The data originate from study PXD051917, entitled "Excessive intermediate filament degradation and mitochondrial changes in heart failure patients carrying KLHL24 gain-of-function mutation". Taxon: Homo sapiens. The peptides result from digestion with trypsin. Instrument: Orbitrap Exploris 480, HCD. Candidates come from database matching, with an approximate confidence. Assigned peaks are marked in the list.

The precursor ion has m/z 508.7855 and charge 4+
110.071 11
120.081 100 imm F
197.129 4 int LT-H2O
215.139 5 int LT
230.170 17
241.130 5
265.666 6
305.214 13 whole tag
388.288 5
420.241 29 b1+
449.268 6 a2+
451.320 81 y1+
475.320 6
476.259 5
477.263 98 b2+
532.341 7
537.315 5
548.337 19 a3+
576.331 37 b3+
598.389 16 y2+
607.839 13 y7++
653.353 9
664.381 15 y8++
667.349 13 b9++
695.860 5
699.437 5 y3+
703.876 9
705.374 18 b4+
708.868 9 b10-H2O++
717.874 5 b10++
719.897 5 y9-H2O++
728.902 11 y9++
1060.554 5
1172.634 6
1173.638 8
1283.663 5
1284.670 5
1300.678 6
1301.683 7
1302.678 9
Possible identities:
- (tmtpro)-DGVELTREETFK(tmtpro) [near certain]
Monoisotopic mass: 2031.1134 Da
Matched intensity: 78%
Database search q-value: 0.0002
Protein: Myosin-binding protein C, cardiac-type (MYBPC3, Q14896)
Position in protein: 489-500